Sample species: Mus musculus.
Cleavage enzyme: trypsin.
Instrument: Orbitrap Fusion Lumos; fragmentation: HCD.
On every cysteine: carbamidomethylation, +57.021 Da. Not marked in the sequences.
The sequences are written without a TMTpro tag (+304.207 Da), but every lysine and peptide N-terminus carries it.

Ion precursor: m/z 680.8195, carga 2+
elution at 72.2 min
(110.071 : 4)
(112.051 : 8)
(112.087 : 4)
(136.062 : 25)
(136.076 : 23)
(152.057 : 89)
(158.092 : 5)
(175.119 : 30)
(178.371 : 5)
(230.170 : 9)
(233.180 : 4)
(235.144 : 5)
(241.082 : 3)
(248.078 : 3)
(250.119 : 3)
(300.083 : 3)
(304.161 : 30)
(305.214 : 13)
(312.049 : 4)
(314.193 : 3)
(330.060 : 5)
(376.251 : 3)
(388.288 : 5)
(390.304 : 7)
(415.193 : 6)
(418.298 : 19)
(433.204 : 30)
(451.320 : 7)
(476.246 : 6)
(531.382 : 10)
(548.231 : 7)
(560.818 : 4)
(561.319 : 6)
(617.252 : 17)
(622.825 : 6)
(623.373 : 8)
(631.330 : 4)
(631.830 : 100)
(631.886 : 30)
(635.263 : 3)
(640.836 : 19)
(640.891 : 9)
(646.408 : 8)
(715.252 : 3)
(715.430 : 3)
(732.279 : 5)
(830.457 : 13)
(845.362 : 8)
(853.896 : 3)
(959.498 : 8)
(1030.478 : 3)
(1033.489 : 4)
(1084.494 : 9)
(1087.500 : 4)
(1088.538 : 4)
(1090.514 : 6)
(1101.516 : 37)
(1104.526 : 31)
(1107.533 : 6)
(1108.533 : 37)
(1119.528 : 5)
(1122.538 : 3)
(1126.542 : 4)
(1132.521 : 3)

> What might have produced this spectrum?
1. LLDS[Phospho]DEER (0.99)

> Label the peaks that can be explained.
imm. R-NH3 112.087, y(1)-NH3 158.092, y(1) 175.119, y(2) 304.161, cleaved tag 305.214, a(1) 390.304, y(3)-H2O 415.193, b(1) 418.298, y(3) 433.204, b(2) 531.382, y(4) 548.231, y(5)-H3PO4 617.252, p-H3PO4(2+) 631.830, b(3) 646.408, b(4)-H3PO4 715.430, y(6)-H3PO4 732.279, b(5)-H3PO4 830.457, y(7)-H3PO4 845.362, b(6)-H3PO4 959.498, b(7)-H3PO4 1088.538

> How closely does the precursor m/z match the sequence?
The error is 0.0 ppm, given a calculated m/z of 680.8195.

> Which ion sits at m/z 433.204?
That peak, m/z 433.204, is y(3): the last 3 residues (EER), charge 1+.